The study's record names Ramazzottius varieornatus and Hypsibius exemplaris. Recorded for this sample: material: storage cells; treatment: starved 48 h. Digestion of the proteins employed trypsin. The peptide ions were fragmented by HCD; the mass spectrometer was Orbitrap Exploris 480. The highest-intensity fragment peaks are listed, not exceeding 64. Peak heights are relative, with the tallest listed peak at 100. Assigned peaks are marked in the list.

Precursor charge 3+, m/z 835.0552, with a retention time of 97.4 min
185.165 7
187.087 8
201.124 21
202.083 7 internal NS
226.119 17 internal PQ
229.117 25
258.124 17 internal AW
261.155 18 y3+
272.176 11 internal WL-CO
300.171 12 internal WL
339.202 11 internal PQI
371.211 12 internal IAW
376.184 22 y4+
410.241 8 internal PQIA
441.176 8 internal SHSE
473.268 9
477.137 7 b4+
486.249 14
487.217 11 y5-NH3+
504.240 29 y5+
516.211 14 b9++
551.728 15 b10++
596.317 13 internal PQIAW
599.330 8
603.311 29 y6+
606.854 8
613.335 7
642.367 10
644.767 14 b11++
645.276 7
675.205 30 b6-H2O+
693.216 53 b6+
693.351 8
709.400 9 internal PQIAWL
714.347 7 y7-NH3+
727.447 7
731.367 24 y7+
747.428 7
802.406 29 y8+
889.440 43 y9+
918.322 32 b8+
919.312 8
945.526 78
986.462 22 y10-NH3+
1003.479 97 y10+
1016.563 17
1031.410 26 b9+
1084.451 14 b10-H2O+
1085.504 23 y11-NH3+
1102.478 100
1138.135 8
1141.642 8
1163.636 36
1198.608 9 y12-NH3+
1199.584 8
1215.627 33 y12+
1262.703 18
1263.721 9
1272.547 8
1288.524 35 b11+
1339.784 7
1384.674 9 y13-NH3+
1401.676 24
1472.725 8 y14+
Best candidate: C[Trioxidation]TSHSEPQIAWLVNSAQVQDGGK
P(correct): 85%
PTMs: trioxidation on C1; Calculated mass: 2502.1445 Da; Matched intensity: 62%; Bond coverage: 14 of 22; Organism: Ramazzottius varieornatus; Measured neutral mass: 2502.144 Da; Residues whose order the peaks leave open: C1-H4, S5-E6, P7-Q8, L12-V13, G21-K23